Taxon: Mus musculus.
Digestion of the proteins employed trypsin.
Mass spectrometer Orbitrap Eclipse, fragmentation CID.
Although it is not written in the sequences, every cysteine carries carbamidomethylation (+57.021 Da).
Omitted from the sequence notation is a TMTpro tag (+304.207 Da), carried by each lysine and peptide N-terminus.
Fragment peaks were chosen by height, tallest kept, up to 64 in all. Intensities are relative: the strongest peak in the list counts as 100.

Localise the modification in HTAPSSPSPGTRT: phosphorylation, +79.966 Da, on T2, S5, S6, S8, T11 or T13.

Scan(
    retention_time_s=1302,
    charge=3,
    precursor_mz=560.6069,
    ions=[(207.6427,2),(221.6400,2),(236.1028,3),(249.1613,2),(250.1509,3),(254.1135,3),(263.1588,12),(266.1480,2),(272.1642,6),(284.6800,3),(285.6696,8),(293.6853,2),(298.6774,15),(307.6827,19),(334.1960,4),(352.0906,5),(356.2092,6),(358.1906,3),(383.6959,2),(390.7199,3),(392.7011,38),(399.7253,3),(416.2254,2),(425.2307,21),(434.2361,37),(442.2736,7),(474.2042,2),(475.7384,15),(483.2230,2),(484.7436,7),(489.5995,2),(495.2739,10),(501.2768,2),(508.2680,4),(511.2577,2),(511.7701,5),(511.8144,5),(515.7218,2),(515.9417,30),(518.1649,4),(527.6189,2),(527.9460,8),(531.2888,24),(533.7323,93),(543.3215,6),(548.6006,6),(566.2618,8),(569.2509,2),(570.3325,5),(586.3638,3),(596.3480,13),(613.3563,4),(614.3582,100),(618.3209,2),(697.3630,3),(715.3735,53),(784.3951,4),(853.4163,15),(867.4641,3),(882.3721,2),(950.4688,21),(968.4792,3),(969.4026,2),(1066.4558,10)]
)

The position is S6, as in HTAPSS[+79.9663]PSPGTRT. A fit to b5++ at 399.7253 and y8 at 882.3721 is obtained with S6 and not with S5. What is seen for y7++ at 358.1906, y6 at 618.3209 and y7 at 715.3735 fits S6 and does not fit S8. There is a fit between b3++ at 307.6827, y10++ at 533.7323 and b3 at 614.3582 and S6, and none between b3++ at 307.6827, y10++ at 533.7323 and b3 at 614.3582 and T2.

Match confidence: 0.98
Labelled peaks:
221.6400: b1++
263.1588: b2-H2O++
266.1480: y5++
272.1642: b2++
298.6774: b3-H2O++
307.6827: b3++
352.0906: internal-PSS[+79.9663]
356.2092: b4++
358.1906: y7++
390.7199: b5-H2O++
392.7011: y8-H3PO4++
399.7253: b5++
416.2254: y4-H2O
434.2361: y4
442.2736: b1
483.2230: b6++
484.7436: y10-H3PO4++
527.9460: p-H3PO4+++
531.2888: y5
533.7323: y10++
543.3215: b2
566.2618: b8-H2O++
569.2509: y11++
586.3638: a3
596.3480: b3-H2O
614.3582: b3
618.3209: y6
697.3630: y7-H2O
715.3735: y7
784.3951: y8-H3PO4
867.4641: b6-H3PO4
882.3721: y8
968.4792: y10-H3PO4
969.4026: y9
1066.4558: y10